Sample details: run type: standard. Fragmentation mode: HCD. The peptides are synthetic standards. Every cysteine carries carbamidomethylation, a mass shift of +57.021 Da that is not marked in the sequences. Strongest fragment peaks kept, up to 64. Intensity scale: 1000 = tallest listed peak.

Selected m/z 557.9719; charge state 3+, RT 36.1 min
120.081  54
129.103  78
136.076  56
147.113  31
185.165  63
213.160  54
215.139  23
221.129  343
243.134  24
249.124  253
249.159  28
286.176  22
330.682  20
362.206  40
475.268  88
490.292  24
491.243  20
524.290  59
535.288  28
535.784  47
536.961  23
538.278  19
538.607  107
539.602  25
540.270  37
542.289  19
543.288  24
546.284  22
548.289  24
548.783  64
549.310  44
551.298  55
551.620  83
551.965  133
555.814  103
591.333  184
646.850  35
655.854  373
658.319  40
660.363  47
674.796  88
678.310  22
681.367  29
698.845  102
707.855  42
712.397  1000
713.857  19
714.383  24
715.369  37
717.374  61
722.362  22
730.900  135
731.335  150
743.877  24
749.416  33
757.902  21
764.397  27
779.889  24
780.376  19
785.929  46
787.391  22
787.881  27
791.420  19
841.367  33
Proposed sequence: TFLEAMQAGKVHLAR - fairly high
Formula: C74H122N22O20S
Order not fixed by the main ion series: Q7-R15
What each peak is:
* 490.29 = y9(2+)
* 555.81 = y10(2+)
* 591.33 = y11(2+)
* 655.85 = y12(2+)
* 712.40 = y13(2+)
* 475.27 = y13(3+)
* 785.93 = y14(2+)
* 524.29 = y14(3+)
* 249.12 = b2
* 362.21 = b3
* 646.85 = y12-18(2+)
* 221.13 = a2
* 551.97 = p-18(3+)
* 215.14 = LE-28 internal
* 243.13 = LE internal
* 120.08 = imm. F